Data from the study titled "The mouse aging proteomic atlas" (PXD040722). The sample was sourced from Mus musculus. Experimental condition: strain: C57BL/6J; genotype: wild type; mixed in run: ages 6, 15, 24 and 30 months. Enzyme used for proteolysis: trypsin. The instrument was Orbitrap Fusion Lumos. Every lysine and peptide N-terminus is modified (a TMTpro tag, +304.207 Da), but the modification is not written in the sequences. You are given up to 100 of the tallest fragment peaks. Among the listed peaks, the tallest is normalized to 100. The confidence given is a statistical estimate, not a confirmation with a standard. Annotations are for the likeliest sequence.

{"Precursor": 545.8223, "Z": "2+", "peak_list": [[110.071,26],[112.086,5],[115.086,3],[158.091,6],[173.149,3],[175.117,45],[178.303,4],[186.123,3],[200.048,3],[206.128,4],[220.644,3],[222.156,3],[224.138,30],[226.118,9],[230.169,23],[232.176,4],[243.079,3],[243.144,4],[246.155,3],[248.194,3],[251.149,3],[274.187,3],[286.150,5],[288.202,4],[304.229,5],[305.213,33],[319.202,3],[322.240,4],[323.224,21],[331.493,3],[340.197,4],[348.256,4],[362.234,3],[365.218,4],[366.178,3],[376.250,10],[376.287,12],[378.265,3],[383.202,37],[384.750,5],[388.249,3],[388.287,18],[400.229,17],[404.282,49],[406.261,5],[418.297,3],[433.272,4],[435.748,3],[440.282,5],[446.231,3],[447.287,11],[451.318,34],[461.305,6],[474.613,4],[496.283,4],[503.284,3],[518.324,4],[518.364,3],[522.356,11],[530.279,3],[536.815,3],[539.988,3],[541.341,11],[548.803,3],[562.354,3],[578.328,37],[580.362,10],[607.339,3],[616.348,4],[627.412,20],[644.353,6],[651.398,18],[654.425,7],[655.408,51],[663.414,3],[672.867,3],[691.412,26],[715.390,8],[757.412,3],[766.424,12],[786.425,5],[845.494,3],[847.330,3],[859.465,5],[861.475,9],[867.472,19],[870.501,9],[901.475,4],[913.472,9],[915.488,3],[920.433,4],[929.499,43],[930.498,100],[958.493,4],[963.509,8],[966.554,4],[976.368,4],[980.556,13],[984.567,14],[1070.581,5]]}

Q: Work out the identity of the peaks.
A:
175.117,y1 +R
246.155,y2 +A
400.229,y4 +PG
644.353,y6 +ML
715.390,y7 +A
376.250,b1 +A
447.287,b2 +A
578.328,b3 +M
691.412,b4 +L
158.091,y1-NH3
286.150,y3-NH3
383.202,y4-NH3
496.283,y5-NH3
348.256,a1
663.414,a4
536.815,precursor-H2O 2+
226.118,PGA internal
112.086,immonium R-NH3
305.213,intact tag

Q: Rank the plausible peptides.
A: AAMLPGAR
How sure: near certain
Not ruled out: n/a

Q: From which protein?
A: 5'-3' exoribonuclease 2 (Xrn2, Q9DBR1), residues 768 to 775.

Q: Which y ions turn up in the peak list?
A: y1, y2, y4, y6 and y7.

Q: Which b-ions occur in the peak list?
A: b1, b2, b3 and b4.